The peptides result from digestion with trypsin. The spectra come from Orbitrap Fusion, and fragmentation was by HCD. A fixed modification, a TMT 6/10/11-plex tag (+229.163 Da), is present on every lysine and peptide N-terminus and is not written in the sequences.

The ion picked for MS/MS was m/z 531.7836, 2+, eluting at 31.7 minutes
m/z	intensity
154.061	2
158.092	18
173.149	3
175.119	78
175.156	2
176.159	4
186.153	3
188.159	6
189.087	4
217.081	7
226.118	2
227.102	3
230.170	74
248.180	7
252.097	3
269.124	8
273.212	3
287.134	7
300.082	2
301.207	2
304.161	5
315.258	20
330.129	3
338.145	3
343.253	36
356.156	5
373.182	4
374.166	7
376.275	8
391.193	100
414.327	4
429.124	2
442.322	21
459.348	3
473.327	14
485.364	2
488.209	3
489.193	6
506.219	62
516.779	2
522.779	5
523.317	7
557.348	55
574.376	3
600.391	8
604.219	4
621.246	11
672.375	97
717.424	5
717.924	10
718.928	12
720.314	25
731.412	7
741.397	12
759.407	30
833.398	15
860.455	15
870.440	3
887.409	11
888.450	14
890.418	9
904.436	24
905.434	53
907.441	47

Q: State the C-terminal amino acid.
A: Arginine, i.e. R.

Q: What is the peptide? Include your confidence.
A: LVDDSER (0.99)

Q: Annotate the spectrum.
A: 391.193 = y3, 672.375 = b4, 175.119 = y1, 230.170 = tag ion, 506.219 = y4, 557.348 = b3, 343.253 = b1, 759.407 = b5, 720.314 = y6, 442.322 = b2, 315.258 = a1, 158.092 = y1-NH3, 860.455 = a6, 888.450 = b6, 741.397 = b5-H2O, 621.246 = y5, 217.081 = SE internal, 731.412 = a5, 287.134 = y2-NH3, 374.166 = y3-NH3, 489.193 = y4-NH3, 522.779 = precursor-H2O++, 304.161 = y2, 604.219 = y5-NH3, 414.327 = a2, 189.087 = SE-CO internal, 373.182 = y3-H2O, 330.129 = VDD internal, 488.209 = y4-H2O, 870.440 = b6-H2O

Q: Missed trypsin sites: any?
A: No missed sites.

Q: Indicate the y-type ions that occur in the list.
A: y1, y2, y3, y4, y5 and y6.

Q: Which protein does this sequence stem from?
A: Dynein heavy chain, cytoplasmic (Dhc64C, P37276), residues 2822 to 2828.